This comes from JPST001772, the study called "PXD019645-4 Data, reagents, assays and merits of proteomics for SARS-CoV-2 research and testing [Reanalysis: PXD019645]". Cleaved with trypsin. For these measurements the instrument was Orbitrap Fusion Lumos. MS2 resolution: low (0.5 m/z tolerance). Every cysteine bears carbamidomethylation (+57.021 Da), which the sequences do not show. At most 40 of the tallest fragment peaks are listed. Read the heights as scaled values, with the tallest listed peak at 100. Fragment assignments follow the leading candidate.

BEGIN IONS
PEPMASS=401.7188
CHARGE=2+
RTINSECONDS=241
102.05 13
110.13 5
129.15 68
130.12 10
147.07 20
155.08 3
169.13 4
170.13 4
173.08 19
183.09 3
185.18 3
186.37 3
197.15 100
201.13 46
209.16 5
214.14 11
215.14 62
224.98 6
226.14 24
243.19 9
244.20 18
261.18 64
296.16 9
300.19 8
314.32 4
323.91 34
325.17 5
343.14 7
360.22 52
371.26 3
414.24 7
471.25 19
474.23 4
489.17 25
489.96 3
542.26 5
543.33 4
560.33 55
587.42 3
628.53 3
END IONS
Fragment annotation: y1 = 147.07 | y2 = 261.18 | y3 = 360.22 | y4 = 489.17 | y5 = 560.33 | b2 = 243.19 | y1-H2O = 129.15 | y2-NH3 = 244.20 | y3-NH3 = 343.14 | y4-H2O = 471.25 | b2-NH3 = 226.14 | b3-H2O = 296.16 | a1 = 102.05 | a2 = 215.14
Putative peptide: EIAEVNK, probability 99%
Modified residues: none
Elemental formula: C34H59N9O13
Calculated mass: 801.4232 Da
Precursor mass error: -0.2 ppm
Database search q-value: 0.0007